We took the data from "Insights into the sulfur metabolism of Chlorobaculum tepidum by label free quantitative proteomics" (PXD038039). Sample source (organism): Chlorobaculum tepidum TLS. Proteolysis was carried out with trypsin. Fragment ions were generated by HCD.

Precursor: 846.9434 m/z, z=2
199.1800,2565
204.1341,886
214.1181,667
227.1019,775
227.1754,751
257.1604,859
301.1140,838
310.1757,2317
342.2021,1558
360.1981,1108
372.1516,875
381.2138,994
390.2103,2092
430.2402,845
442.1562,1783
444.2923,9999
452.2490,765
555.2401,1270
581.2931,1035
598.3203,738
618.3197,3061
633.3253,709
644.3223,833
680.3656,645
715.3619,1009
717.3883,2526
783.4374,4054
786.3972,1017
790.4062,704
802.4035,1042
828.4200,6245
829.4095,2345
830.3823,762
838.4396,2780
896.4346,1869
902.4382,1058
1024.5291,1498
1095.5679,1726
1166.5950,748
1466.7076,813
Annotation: 310.1757: y2 +YK, 381.2138: y3 +A, 452.2490: y4 +A, 581.2931: y5 +E, 680.3656: y6 +V, 896.4346: y8 +SE, 1024.5291: y9 +K, 1095.5679: y10 +A, 1166.5950: y11 +A, 1466.7076: y14 +DAN, 790.4062: y15(2+) +I, 227.1754: b2 +LI, 342.2021: b3 +D, 598.3203: b6 +ANA, 199.1800: a2, 838.4396: precursor-NH3(2+), 301.1140: internal-DAN, 372.1516: internal-DANA
Peptide matches:
- LIDANAAKSEVEAAYK (0.99)
Mods: none | Chemical formula: C74H121N19O26 | Theoretical neutral mass: 1691.8730 Da | Error: -0.5 ppm | Cleavages seen: 12 of 15 | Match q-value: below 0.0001 | Species: Chlorobaculum tepidum | Precursor neutral mass: 1691.872 Da | Order not shown by the fragments: A4-N5, S9-E10, Y15-K16